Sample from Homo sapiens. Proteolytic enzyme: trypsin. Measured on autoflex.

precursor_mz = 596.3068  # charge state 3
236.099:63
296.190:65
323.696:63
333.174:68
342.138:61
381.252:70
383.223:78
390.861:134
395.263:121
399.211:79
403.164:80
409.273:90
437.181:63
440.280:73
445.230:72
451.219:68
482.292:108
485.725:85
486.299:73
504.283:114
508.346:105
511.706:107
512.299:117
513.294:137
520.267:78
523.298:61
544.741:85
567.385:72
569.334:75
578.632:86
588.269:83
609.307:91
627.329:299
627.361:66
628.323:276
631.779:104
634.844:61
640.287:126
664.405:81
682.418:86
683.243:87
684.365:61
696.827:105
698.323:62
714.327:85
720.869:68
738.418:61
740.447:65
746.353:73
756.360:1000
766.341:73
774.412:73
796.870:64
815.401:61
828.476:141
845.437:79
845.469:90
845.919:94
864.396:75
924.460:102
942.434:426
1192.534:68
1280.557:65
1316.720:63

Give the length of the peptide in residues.
Number of residues: 15.

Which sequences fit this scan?
PVVVLSSYWEDISHR [99%]

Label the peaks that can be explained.
395.263: b4, 399.211: y3, 437.181: int SYW, 451.219: int LSSY, 508.346: b5, 512.299: y4, 544.741: y8-NH3^2, 588.269: y9-NH3^2, 609.307: y5-H2O, 627.329: y5, 631.779: y10-NH3^2, 640.287: y10^2, 664.405: b7-H2O, 682.418: b7, 696.827: y11^2, 746.353: y12^2, 756.360: y6, 845.437: y14^2, 845.469: b8, 942.434: y7, 1192.534: y9

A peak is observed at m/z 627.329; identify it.
The ion y5 accounts for m/z 627.329: the last 5 residues (DISHR), charge 1+.

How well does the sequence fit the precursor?
Calc. m/z 596.3089, error -3.6 ppm.